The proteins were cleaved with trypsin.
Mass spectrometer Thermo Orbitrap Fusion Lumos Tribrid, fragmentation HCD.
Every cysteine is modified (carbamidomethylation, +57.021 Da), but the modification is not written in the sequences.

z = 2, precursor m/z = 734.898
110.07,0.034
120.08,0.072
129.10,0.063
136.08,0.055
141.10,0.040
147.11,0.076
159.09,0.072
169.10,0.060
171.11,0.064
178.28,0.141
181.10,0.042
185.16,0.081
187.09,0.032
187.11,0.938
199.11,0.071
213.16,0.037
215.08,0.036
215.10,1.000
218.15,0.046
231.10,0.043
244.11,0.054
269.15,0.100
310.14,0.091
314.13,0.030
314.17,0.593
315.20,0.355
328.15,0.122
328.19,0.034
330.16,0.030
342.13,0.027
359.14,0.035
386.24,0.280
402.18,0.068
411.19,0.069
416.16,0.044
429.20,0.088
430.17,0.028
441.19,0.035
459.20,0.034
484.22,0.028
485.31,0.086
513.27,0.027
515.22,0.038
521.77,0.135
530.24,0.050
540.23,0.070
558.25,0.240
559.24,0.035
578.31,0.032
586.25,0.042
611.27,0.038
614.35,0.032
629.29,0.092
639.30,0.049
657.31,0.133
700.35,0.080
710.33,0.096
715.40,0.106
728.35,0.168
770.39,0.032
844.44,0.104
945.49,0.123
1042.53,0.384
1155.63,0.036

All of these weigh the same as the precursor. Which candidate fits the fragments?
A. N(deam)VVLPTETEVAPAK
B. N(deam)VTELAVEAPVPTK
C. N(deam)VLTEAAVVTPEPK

Answer: A (N(deam)VVLPTETEVAPAK).

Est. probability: 0.98
Peaks accounted for: y1 at 147.11, y2 at 218.15, y3 at 315.20, y4 at 386.24, y5 at 485.31, y6 at 614.35, y7 at 715.40, y8 at 844.44, y9 at 945.49, y10 at 1042.53, y10²⁺ at 521.77, y11 at 1155.63, y11²⁺ at 578.31, b2 at 215.10, b3 at 314.17, y1-H2O at 129.10, y10-NH3²⁺ at 513.27, a2 at 187.11, internal AP-CO at 141.10, internal AP at 169.10, internal VA at 171.11, internal PT-H2O at 181.10, internal VL-CO at 185.16, internal PT at 199.11, internal VL at 213.16, internal TE at 231.10, internal PTE-H2O at 310.14, internal PTE at 328.15, internal TEV at 330.16, internal PTET at 429.20, internal PTETEV at 657.31